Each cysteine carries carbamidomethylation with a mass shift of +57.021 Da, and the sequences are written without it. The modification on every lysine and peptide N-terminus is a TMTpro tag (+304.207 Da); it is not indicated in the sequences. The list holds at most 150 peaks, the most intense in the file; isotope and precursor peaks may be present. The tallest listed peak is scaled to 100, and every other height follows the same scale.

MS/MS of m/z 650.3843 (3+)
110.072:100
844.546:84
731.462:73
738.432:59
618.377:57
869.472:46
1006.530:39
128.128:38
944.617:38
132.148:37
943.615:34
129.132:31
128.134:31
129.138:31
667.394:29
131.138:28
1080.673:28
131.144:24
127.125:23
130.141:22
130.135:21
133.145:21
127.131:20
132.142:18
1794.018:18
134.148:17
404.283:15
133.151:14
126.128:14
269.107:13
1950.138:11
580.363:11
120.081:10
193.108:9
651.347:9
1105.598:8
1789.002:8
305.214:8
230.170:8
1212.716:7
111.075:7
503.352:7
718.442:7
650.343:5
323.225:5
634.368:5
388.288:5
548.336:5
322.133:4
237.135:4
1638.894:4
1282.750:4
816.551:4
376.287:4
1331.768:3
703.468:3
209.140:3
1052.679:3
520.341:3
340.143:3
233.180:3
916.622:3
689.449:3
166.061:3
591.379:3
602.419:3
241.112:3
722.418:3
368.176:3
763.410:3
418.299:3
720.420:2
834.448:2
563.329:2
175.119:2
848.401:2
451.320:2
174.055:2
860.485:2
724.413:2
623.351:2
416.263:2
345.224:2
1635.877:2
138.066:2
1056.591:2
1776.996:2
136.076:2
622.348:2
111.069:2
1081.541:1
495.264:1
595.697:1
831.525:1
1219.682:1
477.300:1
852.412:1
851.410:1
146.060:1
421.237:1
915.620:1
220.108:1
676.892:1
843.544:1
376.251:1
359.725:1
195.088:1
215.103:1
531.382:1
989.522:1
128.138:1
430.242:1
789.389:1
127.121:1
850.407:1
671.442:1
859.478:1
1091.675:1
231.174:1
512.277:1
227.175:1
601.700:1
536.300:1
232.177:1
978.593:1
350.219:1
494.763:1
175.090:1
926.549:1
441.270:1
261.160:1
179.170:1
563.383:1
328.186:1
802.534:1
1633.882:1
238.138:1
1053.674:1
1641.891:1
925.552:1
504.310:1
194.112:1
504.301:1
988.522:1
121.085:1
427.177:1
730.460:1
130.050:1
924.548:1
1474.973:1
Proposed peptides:
1) VVDLLVHMASKE (confidence 99%)
Modified residues: only the fixed ones; Calculated mass: 1948.1313 Da; Species: Python bivittatus; Precursor neutral mass: 1948.131 Da; Order not fixed by the main ion series: K11-E12
Fragment assignments: imm H = 110.072 | b5 = 844.546 | b4 = 731.462 | y4 = 738.432 | b3 = 618.377 | y5 = 869.472 | y6 = 1006.530 | reporter ion = 128.128 | b6 isotope = 944.617 | reporter ion = 132.148 | b6 = 943.615 | reporter ion = 129.132 | reporter ion = 128.134 | reporter ion = 129.138 | y3 = 667.394 | reporter ion = 131.138 | b7 = 1080.673 | reporter ion = 131.144 | reporter ion = 127.125 | reporter ion = 130.141 | reporter ion = 130.135 | reporter ion = 133.145 | reporter ion = 127.131 | reporter ion = 132.142 | reporter ion = 134.148 | b1 = 404.283 | reporter ion = 133.151 | reporter ion = 126.128 | internal HM = 269.107 | y2 = 580.363 | y7 = 1105.598 | whole tag = 305.214 | imm H isotope = 111.075 | b2 = 503.352 | internal VH = 237.135 | b9 = 1282.750 | a5 = 816.551 | a1 = 376.287 | y9 = 1331.768 | a4 = 703.468 | internal VH-CO = 209.140 | a7 = 1052.679 | internal SK = 520.341 | internal HMA = 340.143 | internal ASK = 591.379 | internal HM-CO = 241.112 | internal MASK = 722.418 | internal VHM = 368.176 | y4-H2O = 720.420 | a6 = 915.620 | internal VD = 215.103 | reporter ion = 128.138 | reporter ion = 127.121 | internal LL = 227.175 | internal LVH = 350.219 | y6-H2O++ = 494.763 | internal VDLL = 441.270 | internal VDL = 328.186 | internal VH isotope = 238.138 | a7 isotope = 1053.674 | y6-H2O = 988.522 | internal HMAS = 427.177 | y1-H2O = 130.050

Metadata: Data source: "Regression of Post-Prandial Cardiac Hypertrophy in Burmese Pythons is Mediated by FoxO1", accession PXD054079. The origin of the sample is Python bivittatus. Sample details: material: heart ventricle tissue; mixed: pooled feeding timepoints (TMT multiplex). Digest: trypsin. The measurements were made on Q Exactive HF-X. The peak lists were processed by MaxQuant, which moves fragments of known charge to their 1+ m/z.